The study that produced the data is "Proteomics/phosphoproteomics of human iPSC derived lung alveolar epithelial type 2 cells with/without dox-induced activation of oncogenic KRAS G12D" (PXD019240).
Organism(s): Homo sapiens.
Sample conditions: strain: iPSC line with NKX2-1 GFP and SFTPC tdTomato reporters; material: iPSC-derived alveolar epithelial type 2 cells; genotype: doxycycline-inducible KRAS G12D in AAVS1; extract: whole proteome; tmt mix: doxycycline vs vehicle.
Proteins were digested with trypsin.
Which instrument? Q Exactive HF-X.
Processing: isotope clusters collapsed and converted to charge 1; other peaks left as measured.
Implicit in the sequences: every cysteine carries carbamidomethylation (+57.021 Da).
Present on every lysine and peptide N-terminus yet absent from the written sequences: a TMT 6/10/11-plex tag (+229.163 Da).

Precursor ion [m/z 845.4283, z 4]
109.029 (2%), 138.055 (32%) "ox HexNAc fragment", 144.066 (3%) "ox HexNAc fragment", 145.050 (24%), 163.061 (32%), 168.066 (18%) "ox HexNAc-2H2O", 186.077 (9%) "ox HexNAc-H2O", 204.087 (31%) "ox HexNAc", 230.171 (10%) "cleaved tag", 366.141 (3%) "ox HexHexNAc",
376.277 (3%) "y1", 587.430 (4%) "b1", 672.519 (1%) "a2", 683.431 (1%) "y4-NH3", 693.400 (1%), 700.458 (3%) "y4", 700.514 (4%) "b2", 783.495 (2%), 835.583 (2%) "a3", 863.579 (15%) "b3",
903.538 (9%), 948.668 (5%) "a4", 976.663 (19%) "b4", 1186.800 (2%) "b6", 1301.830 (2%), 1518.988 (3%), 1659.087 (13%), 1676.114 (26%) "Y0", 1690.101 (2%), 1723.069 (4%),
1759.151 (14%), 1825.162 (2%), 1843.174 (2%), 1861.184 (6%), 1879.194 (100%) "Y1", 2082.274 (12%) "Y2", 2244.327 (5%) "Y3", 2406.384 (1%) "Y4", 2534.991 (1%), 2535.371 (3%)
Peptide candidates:
1) KIYIPLN(+1702.58)K	0.90
Calculated mass: 3377.6818 Da
Error: +0.7 ppm
Matched intensity: 72%
Protein: Nicastrin (NCSTN, Q92542)
Order taken from the database: P5-L6